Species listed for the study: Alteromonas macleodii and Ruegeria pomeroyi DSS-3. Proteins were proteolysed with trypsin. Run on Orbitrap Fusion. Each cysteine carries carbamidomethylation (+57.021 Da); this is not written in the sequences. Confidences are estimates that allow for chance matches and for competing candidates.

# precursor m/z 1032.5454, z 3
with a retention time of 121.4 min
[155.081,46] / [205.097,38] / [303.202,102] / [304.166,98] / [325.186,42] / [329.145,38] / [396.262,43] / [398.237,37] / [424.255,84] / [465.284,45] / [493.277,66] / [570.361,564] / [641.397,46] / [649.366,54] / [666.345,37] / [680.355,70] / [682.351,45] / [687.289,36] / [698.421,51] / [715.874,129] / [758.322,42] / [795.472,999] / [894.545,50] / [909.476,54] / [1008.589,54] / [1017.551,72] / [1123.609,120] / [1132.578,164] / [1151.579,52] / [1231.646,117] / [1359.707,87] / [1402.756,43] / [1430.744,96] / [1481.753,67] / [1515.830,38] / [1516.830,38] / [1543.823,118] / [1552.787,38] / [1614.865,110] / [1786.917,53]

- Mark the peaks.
  303.202 (y(3)); 570.361 (y(6)); 641.397 (y(7)); 698.421 (y(8)); 795.472 (y(9)); 398.237 (y(9)++); 894.545 (y(10)); 1008.589 (y(11)); 1123.609 (y(12)); 1481.753 (y(16)); 1552.787 (y(17)); 205.097 (b(2)); 304.166 (b(3)); 1017.551 (b(9)); 1132.578 (b(10)); 1231.646 (b(11)); 1359.707 (b(12)); 680.355 (b(12)++); 1430.744 (b(13)); 715.874 (b(13)++); 1543.823 (b(14)); 1614.865 (b(15)); 1786.917 (b(17)); 1402.756 (a(13)); 1515.830 (a(14)); 155.081 (PG internal); 325.186 (VPGA internal); 329.145 (VDN internal); 424.255 (PGIGV internal); 493.277 (PGAPGI internal); 682.351 (PDRVVD internal); 1516.830 (a(14) iso1)

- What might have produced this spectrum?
  FGVFPDRVVDVQALAGDSVDNVPGAPGIGVK
ID confidence: 99%

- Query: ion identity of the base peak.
  The ion y(9) gives the peak at m/z 795.472; it corresponds to the last 9 residues (PGAPGIGVK), charge 1+.

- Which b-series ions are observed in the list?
  b2, b3, b9, b10, b11, b12, b13, b14, b15 and b17.